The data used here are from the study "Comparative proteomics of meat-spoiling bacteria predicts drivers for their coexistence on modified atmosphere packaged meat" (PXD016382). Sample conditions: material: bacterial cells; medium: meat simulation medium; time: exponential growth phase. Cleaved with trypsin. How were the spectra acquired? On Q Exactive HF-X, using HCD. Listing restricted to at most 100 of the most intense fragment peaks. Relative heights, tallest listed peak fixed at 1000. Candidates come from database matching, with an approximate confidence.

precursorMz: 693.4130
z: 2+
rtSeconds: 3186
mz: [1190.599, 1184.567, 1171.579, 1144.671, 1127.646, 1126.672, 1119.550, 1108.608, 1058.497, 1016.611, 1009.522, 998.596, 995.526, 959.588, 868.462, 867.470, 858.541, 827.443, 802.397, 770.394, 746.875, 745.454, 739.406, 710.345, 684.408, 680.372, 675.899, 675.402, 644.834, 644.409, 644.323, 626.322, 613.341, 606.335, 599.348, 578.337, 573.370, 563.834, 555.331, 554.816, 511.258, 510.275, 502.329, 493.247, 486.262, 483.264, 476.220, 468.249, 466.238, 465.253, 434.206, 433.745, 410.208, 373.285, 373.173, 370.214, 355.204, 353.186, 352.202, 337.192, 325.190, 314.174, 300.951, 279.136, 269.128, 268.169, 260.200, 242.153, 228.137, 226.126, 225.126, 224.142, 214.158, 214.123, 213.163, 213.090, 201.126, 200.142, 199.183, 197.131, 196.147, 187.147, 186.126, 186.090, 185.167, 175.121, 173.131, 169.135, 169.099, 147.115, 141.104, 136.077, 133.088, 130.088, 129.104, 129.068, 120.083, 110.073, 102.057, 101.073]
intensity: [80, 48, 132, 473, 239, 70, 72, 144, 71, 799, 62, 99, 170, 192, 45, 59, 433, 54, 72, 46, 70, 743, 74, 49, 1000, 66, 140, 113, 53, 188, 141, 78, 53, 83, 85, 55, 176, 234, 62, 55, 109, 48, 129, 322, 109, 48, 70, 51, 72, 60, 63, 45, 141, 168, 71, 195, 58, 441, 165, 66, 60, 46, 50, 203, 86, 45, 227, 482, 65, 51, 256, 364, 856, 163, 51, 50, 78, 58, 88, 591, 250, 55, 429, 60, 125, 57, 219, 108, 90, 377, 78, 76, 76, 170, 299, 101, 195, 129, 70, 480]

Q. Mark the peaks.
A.
- 147.115: y1
- 260.200: y2
- 373.285: y3
- 502.329: y4
- 573.370: y5
- 644.409: y6
- 745.454: y7
- 858.541: y8
- 959.588: y9
- 1016.611: y10
- 1144.671: y11
- 242.153: b2
- 370.214: b3
- 129.104: y1-H2O
- 130.088: y1-NH3
- 998.596: y10-H2O
- 1127.646: y11-NH3
- 563.834: y11-H2O++
- 224.142: b2-H2O
- 225.126: b2-NH3
- 352.202: b3-H2O
- 353.186: b3-NH3
- 410.208: b4-NH3
- 510.275: b5-H2O
- 511.258: b5-NH3
- 867.470: b9-NH3
- 995.526: b10-H2O
- 1108.608: b11-H2O
- 101.073: a1
- 214.158: a2
- 684.408: parent-H2O++
- 186.090: QG internal
- 314.174: AEL internal
- 373.173: TAAE internal
- 102.057: imm(E)

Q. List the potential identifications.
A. QLQGTITAAELLK 99%